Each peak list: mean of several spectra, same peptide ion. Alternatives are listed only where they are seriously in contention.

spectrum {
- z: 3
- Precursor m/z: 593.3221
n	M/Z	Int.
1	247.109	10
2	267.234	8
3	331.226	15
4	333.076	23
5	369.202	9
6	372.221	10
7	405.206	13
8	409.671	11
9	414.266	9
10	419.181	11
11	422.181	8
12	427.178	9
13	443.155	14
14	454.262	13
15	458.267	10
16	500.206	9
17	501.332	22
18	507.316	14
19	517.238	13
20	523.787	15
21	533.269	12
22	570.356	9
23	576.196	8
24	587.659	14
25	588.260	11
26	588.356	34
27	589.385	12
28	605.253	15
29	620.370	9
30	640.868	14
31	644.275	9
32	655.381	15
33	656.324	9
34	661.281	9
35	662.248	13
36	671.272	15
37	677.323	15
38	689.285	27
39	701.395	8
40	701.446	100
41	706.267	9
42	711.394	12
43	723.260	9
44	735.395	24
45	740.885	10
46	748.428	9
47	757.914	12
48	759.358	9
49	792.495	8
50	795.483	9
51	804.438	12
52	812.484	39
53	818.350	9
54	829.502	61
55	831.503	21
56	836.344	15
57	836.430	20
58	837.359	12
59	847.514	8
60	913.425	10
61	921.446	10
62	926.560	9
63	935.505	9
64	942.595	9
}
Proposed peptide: IC[Carbamidomethyl]DGVGSFLQLSGLLAK
Posterior probability: 90%
PTMs: carbamidomethylation on C2
Chemical formula: C79H132N20O24S
Monoisotopic mass: 1776.9444 Da
Matched intensity: 43%
Backbone bonds with an ion: 7 of 16
Residues whose order the peaks leave open: I1-S7, G13-L14, L15-K17
Explained peaks:
| m/z | ion |
|---|---|
| 701.446 | y7+ |
| 829.502 | y8+ |
| 812.484 | y8-NH3+ |
| 588.356 | y6+ |
| 689.285 | b7+ |
| 333.076 | internal-C[Carbamidomethyl]DG |
| 501.332 | y5+ |
| 671.272 | b7-H2O+ |
| 836.344 | b8+ |
| 331.226 | y3+ |
| 405.206 | internal-GSFL |
| 837.359 | b8+ isotope |
| 570.356 | y6-H2O+ |
| 942.595 | y9+ |
| 661.281 | a7+ |
| 818.350 | b8-H2O+ |

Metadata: Derived from Zea mays. The fragmentation method was CID.